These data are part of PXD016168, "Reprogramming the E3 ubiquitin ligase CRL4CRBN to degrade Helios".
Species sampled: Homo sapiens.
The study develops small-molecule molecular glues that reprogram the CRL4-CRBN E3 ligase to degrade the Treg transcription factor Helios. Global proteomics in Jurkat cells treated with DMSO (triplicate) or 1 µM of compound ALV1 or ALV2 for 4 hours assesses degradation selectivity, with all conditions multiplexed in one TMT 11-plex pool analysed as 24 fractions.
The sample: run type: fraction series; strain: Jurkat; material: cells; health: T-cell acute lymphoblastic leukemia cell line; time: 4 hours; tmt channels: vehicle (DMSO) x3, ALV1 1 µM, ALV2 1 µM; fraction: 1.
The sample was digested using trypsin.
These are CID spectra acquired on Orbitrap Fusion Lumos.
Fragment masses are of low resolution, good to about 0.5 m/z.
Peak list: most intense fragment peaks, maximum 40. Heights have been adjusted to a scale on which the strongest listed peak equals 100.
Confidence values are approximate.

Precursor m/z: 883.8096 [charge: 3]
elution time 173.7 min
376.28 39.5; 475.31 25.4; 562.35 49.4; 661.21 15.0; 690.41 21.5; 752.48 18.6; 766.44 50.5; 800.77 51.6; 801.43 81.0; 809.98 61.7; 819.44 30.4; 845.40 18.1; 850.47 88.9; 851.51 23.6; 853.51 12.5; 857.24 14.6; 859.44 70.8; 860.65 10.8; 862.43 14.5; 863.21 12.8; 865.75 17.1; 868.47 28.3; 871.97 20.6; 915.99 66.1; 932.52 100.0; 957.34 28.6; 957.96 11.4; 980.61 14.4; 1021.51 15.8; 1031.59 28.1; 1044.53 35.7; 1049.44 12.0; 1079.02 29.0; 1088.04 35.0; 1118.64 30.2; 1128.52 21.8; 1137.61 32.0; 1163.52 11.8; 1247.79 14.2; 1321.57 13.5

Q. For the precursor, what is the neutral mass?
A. The neutral mass is 2648.407 Da, from (m/z − 1.00728) × 3.

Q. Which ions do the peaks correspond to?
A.
| m/z | ion |
|---|---|
| 376.28 | y1 +K(+229.16) |
| 475.31 | y2 +V |
| 562.35 | y3 +S |
| 690.41 | y4 +Q |
| 819.44 | y5 +T(+27.99) |
| 932.52 | y6 +L |
| 1031.59 | y7 +V |
| 1118.64 | y8 +S |
| 1049.44 | b6 |
| 1163.52 | b7 +N |
| 1321.57 | b9 +TG |
| 661.21 | b9^2 |
| 766.44 | b11^2 +PL |
| 809.98 | b12^2 +S |
| 859.44 | b13^2 +V |
| 915.99 | b14^2 +L |
| 980.61 | b15^2 +T(+27.99) |
| 1044.53 | b16^2 +Q |
| 1088.04 | b17^2 +S |
| 1137.61 | b18^2 +V |
| 850.47 | b13-H2O^2 |
| 1079.02 | b17-H2O^2 |
| 1128.52 | b18-H2O^2 |
| 1021.51 | a6 |

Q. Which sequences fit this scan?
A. (+229.16)-REEEEFNTGPLSVLT(+27.99)QSVK(+229.16)
Confidence in the match: good
Alternative assignments: none found